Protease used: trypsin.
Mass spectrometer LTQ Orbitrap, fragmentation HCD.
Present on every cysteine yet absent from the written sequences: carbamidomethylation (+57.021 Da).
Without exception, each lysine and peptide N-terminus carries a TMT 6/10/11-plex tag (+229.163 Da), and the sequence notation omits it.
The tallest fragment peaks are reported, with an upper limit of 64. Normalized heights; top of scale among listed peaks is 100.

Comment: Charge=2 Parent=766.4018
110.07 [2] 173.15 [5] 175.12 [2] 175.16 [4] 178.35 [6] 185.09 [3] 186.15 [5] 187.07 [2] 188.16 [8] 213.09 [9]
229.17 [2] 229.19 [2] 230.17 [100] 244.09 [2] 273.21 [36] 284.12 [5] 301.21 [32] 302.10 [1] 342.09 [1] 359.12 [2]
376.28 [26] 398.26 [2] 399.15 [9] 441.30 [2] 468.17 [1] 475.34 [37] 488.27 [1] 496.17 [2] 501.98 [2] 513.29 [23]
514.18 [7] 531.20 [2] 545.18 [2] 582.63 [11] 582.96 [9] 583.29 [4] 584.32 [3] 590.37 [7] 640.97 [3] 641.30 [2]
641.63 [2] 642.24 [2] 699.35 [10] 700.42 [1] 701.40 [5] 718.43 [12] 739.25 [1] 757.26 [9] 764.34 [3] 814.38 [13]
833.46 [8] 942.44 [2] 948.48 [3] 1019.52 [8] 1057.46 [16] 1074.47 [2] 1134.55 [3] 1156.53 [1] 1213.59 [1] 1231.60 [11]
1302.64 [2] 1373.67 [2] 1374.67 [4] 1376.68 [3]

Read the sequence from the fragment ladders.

Precursor (2+) at m/z 766.4018: neutral mass 1530.789 Da.

Reading from the C-terminal end, the y series starts at water plus a proton (19.018):
y1 376.28: +357.26 = K(+229.16)
y2 475.34: +99.06 = V
y3 590.37: +115.03 = D
y4 718.43: +128.06 = Q
y5 833.46: +115.03 = D
y6 948.48: +115.02 = D
y7 1019.52: +71.04 = A
y8 1134.55: +115.03 = D
y9 1231.60: +97.05 = P
How far from the last y ion to MH+? 300.20 = A with the terminal +229.16

b series, N-terminal end first, starting from the mass of a proton (1.007):
b1 301.21: +300.20 = A with the terminal +229.16
b2 398.26: +97.05 = P
b3 513.29: +115.03 = D
b4 584.32: +71.03 = A
b5 699.35: +115.03 = D
b6 814.38: +115.03 = D
b7 942.44: +128.06 = Q
b8 1057.46: +115.02 = D
b9 1156.53: +99.07 = V
Taking water and the last b ion from MH+ leaves 357.26 = K(+229.16)

The peptide that matches is APDADDQDVK, with a calculated mass of 1530.793 Da.

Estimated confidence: secure, 99%
Peak labels: 376.28 is y1; 475.34 is y2; 590.37 is y3; 718.43 is y4; 833.46 is y5; 948.48 is y6; 1019.52 is y7; 1134.55 is y8; 1231.60 is y9; 301.21 is b1; 398.26 is b2; 513.29 is b3; 584.32 is b4; 699.35 is b5; 814.38 is b6; 942.44 is b7; 1057.46 is b8; 1156.53 is b9; 700.42 is y4-H2O; 701.40 is y4-NH3; 1213.59 is y9-H2O; 273.21 is a1; 185.09 is internal PD-CO; 187.07 is internal DA; 213.09 is internal PD; 244.09 is internal DQ; 284.12 is internal PDA; 302.10 is internal DAD; 359.12 is internal DDQ; 399.15 is internal PDAD; 514.18 is internal PDADD; 642.24 is internal PDADDQ; 230.17 is intact tag